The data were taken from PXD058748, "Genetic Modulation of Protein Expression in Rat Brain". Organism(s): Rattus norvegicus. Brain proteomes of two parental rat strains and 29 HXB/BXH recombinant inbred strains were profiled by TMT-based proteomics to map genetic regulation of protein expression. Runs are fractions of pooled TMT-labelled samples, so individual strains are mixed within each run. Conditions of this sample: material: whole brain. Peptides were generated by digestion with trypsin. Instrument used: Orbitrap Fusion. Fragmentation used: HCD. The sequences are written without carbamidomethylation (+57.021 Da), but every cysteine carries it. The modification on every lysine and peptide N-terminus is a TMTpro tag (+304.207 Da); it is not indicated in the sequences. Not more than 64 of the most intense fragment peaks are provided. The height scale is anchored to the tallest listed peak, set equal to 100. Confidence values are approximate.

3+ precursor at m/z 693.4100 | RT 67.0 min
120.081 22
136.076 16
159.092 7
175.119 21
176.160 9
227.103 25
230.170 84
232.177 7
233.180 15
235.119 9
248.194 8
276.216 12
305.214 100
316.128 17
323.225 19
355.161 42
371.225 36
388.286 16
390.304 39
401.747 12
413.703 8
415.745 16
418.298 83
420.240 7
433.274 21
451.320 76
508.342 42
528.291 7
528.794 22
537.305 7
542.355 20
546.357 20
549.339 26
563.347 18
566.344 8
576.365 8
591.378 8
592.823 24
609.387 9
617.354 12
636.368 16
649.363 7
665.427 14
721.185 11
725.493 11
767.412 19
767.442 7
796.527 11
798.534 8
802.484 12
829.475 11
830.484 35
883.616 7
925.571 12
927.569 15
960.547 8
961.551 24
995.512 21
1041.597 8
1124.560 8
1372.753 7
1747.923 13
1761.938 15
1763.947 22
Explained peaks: 451.320: y(1) +K, 883.616: y(2) +K, 542.355: y(4)²⁺ +EA, 418.298: b(1) +I, 549.339: b(2) +M, 636.368: b(3) +S, 767.412: b(4) +M, 1124.560: b(7) +IDE, 390.304: a(1), 305.214: cleaved tag
Best match: IMSMIDEAKK
Certainty: 0.99
Mods: only the fixed ones; Chemical formula: C73[13C]21H163N15[15N]6O25S2; Matched intensity: 31%; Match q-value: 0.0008; Source protein: Apolipoprotein A-I (Apoa1, P04639); Protein positions: 246-255; Species: Rattus norvegicus; Order taken from the database: I5-D6